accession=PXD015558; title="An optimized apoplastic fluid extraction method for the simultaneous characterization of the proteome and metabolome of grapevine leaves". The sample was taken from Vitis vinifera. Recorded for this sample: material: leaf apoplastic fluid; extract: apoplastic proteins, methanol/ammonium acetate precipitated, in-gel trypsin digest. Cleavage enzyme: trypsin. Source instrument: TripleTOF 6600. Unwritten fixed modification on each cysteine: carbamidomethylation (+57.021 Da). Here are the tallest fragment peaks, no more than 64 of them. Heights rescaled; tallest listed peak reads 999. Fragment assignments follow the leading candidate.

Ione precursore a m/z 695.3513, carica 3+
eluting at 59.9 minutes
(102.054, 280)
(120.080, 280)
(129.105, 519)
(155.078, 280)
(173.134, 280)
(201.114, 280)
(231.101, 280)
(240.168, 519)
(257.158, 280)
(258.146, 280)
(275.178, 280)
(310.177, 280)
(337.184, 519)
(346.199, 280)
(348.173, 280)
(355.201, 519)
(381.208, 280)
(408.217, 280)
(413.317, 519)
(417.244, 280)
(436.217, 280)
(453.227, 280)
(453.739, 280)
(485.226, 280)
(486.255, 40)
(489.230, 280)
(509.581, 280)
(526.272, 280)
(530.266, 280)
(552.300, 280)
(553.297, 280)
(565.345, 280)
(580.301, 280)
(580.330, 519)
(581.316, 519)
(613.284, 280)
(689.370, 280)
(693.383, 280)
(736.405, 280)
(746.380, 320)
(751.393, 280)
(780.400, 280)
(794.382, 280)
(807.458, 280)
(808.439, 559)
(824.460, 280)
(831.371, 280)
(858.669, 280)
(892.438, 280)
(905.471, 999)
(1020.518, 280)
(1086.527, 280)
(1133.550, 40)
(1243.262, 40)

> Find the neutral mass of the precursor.
The value is 2083.032 Da, the product of (m/z − 1.00728) and 3.

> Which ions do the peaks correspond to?
275.178: y2 +QK
346.199: y3 +A
417.244: y4 +A
580.301: y5 +Y
693.383: y6 +L
808.439: y7 +D
905.471: y8 +P
453.227: y8^2
1133.550: y10 +NN
736.405: y14^2
526.272: b5
613.284: b6 +S
257.158: y2-H2O
258.146: y2-NH3
689.370: precursor-H2O^3
355.201: internal PGLS
489.230: internal PDLY
120.080: imm(F)

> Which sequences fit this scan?
(pyro)-QFPGLSPGALNNPDLYAAQK
Conf.: 99%
Other contenders: none

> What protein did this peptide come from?
DUF7705 domain-containing protein (VIT_07s0005g02710, F6HZG4), residues 100 to 119; the same sequence is also encoded elsewhere (other genes: 2).

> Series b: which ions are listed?
b5 and b6.